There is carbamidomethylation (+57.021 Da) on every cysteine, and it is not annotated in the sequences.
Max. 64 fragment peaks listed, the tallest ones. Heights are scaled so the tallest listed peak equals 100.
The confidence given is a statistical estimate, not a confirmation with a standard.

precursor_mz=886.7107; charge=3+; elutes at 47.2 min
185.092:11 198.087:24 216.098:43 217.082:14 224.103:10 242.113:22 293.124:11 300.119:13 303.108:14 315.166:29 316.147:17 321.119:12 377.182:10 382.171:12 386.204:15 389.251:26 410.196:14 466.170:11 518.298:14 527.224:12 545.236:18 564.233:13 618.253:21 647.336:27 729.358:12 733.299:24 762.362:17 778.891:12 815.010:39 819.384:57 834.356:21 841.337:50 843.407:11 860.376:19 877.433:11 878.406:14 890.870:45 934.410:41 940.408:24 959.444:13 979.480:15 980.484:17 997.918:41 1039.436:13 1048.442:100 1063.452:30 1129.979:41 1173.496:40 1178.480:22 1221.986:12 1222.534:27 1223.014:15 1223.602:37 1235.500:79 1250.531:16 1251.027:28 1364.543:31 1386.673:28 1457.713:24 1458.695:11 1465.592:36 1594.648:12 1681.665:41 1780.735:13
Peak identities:
internal PS	185.092
b3-H2O	198.087
b3	216.098
internal TD	217.082
internal GPS-H2O	224.103
internal GPS	242.113
y6-H2O 2+	315.166
b5-H2O	382.171
y4	389.251
y8 2+	410.196
y5	518.298
b6-H2O	545.236
internal PSYTD	564.233
y12 2+	618.253
y6	647.336
y14 2+	733.299
y7	762.362
y23 3+	815.010
y8	819.384
y16 2+	841.337
b9-H2O	860.376
y17 2+	890.870
y9	934.410
y18 2+	940.408
b10-H2O	959.444
y19 2+	997.918
y20-H2O 2+	1039.436
y20 2+	1048.442
y10	1063.452
y21 2+	1129.979
y22 2+	1173.496
y11	1178.480
y12	1235.500
y24 2+	1250.531
y24 2+ M+1	1251.027
y13	1364.543
y14	1465.592
y15	1594.648
y16	1681.665
y17	1780.735
Potential peptides:
* GTGPSYTDVVSETEGDEDGDEEGGKK	near certain, 99%
Mods: none; Calculated mass: 2657.1100 Da; From protein: YdbS-like PH domain-containing protein (Esi_0343_0032, D7FYG7); Residues whose order the peaks leave open: G1-T2, G23-K26

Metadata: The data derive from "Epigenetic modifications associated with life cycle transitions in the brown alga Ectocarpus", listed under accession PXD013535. Sample organism: Ectocarpus siliculosus. Recorded for this sample: strain: Ec32; material: histones from isolated nuclei; extract: acid-extracted histones, SDS-PAGE gel band, protease digest. The protein sample was treated with trypsin for digestion. Acquisition details: instrument Q Exactive HF-X, fragmentation HCD.